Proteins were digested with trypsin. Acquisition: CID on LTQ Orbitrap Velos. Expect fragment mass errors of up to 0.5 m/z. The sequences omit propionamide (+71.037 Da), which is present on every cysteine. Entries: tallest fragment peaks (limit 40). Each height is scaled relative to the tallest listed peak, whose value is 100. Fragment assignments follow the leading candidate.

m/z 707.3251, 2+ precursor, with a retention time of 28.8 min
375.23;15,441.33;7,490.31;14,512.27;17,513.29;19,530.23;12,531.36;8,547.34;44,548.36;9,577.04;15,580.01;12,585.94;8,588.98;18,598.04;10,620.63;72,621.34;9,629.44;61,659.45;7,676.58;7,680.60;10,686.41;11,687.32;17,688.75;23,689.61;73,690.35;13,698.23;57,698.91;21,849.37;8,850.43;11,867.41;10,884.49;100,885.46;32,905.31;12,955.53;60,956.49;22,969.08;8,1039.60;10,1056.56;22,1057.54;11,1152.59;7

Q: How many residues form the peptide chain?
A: The peptide has 13 residues.

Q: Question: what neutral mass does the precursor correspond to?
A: The calculation (m/z − 1.00728) × 2 returns 1412.636 Da.

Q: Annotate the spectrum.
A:
375.23  y(3) +LSR
490.31  y(4) +D
547.34  y(5) +G
884.49  y(7) +CY
955.53  y(8) +A
1056.56  y(9) +T
585.94  y(10)(2+) +N
629.44  y(11)(2+) +S
530.23  b(6)
867.41  b(8) +CY
441.33  b(5)-18
512.27  b(6)-18
513.29  b(6)-17
686.41  b(7)-18
687.32  b(7)-17
849.37  b(8)-18
850.43  b(8)-17
698.23  parent-18(2+)
548.36  y(5) M+1
885.46  y(7) M+1
956.49  y(8) M+1
1057.54  y(9) M+1

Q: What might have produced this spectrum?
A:
1. GVSNTACYGDLSR (0.99)